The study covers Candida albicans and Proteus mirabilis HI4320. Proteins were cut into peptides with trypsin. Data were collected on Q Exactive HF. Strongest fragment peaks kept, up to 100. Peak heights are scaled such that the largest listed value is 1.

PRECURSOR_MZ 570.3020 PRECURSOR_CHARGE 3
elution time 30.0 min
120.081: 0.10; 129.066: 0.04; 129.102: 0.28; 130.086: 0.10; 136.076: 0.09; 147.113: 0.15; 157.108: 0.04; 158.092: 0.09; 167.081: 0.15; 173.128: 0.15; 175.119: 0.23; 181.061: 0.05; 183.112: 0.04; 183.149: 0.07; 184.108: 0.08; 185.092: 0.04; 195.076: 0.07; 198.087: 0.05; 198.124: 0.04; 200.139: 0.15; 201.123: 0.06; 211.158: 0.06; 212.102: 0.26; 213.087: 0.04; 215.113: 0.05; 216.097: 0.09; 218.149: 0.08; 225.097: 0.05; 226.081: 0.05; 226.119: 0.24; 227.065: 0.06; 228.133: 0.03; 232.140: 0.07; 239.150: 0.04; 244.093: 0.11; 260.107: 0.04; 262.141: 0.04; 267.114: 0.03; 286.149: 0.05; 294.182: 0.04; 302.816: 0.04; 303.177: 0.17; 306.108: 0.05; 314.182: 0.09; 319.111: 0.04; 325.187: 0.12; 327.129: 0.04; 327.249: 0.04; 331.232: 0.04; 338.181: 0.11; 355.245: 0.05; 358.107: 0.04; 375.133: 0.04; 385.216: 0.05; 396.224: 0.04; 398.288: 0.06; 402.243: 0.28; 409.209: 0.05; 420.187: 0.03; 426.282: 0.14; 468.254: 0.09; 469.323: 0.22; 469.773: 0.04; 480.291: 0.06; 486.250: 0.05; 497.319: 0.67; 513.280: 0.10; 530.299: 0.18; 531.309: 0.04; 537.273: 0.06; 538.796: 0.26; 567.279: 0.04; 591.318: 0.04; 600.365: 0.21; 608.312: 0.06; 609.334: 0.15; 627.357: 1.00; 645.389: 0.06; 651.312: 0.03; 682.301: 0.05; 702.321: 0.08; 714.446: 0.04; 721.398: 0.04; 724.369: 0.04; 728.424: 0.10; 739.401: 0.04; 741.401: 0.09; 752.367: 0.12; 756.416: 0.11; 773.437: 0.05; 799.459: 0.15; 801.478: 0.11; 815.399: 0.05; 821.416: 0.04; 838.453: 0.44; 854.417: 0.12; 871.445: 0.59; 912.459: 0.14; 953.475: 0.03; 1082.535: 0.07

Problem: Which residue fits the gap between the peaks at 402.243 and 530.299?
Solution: The interval measures 128.056 and matches glutamine (Q), residue mass 128.059.

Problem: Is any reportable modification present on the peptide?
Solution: No.

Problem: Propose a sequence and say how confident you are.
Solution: RVVAAMQDPNPQVAGR (firm, 99%)

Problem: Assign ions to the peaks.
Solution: y6 at 627.357 | b5 at 497.319 | b8 at 871.445 | y8 at 838.453 | y4 at 402.243 | PN internal at 212.102 | PQ internal at 226.119 | y1 at 175.119 | a5 at 469.323 | y5 at 530.299 | y3 at 303.177 | QV-CO internal at 200.139 | b4 at 426.282 | PQV internal at 325.187 | b8-NH3 at 854.417 | QD internal at 244.093 | b7 at 756.416 | b2-NH3++ at 120.081 | y5-NH3 at 513.280 | a7 at 728.424 | y6++ at 314.182 | QD-CO internal at 216.097 | y1-NH3 at 158.092 | y7 at 741.401 | PN-CO internal at 184.108 | y2 at 232.140 | b10 at 1082.535 | a4 at 398.288 | b5-NH3 at 480.291 | b3 at 355.245 | y4-NH3 at 385.216 | y3-NH3 at 286.149 | y2-NH3 at 215.113 | PQ-CO internal at 198.124 | a3 at 327.249 | DP internal at 213.087 | PQVA internal at 396.224 | MQ internal at 260.107 | DP-CO internal at 185.092 | y7-NH3 at 724.369 | b2-NH3 at 239.150 | y1-H2O at 157.108 | AG internal at 129.066 | MQD internal at 375.133 | DPN internal at 327.129 | QV internal at 228.133 | y9 at 953.475
Probable co-eluting peptide: TVHSLAQALAK, 2+, precursor 569.83. Ions: y1 at 147.113 | b2 at 201.123 | y2 at 218.149 | y3 at 331.232 | b3 at 338.181 | b6 at 609.334 | y7 at 714.446 | y8 at 801.478